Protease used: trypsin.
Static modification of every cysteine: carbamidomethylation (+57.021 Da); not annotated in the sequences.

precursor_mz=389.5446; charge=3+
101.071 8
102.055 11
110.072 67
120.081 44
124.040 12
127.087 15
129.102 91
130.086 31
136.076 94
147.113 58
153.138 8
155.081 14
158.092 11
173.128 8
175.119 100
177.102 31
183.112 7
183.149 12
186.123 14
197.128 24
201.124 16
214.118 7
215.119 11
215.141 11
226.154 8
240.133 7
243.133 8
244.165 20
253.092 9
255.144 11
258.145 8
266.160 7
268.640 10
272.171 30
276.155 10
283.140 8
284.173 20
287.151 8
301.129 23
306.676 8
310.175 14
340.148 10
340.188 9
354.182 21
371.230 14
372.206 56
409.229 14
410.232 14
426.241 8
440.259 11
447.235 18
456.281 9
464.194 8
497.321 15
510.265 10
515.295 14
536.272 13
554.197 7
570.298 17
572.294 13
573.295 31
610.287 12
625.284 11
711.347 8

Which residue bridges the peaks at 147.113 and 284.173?
Between the peaks lies a gap of 137.060, matching histidine (H), for which the residue mass is 137.059.

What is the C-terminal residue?
That is lysine (K).

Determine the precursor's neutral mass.
That works out to 1165.612 Da: (m/z − 1.00728) × 3.

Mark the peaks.
147.113 y1 +K, 284.173 y2 +H, 447.235 y3 +Y, 711.347 y5 +TY, 456.281 b4, 129.102 y1-H2O, 130.086 y1-NH3, 266.160 y2-H2O, 340.188 b3-NH3, 464.194 int YYH, 102.055 E immonium, 110.072 H immonium, 136.076 Y immonium

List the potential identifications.
KVEVTYYHK
Assignment confidence: almost certain

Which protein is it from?
Voltage-gated inwardly rectifying potassium channel KCNH7 (Kcnh7, Q9ER47), residues 93 to 101.